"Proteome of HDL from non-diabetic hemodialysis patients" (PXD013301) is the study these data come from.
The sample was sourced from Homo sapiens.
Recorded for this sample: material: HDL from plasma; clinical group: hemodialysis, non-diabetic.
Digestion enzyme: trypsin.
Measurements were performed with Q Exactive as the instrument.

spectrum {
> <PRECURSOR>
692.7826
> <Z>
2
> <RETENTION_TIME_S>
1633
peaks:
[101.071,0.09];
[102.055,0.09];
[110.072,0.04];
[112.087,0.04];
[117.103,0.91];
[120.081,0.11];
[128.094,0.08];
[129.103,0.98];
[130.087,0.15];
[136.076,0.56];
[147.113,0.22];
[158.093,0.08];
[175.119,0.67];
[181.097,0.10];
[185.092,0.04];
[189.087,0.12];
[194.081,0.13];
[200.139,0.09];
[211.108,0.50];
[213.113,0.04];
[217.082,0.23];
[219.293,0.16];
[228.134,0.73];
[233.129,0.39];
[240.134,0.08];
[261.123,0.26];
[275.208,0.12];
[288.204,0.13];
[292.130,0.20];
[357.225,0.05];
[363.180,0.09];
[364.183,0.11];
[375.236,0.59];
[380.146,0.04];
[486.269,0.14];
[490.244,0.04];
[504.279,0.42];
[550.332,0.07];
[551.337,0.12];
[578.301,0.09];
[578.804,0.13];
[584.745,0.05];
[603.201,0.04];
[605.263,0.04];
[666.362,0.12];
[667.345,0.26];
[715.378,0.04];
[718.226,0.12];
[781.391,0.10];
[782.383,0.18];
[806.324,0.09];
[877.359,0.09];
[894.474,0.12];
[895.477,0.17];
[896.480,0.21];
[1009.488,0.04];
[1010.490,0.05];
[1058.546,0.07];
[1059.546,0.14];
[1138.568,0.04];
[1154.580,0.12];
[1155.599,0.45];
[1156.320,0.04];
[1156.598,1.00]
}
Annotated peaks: 175.12 [y1], 288.20 [y2], 375.24 [y3], 504.28 [y4], 667.35 [y5], 806.32 [y6], 877.36 [y7], 584.75 [y9^2], 217.08 [b2], 380.15 [b3], 718.23 [b6], 158.09 [y1-17], 357.23 [y3-18], 486.27 [y4-18], 189.09 [a2], 101.07 [Q immonium], 102.06 [E immonium], 112.09 [R-17 immonium], 136.08 [Y immonium]
ID: SEYQADYESLR, carrying an aluminium ion in place of three protons (+23.958 Da) at an undetermined site
Certainty: 90%
Organism: Homo sapiens
Observed mass: 1383.551 Da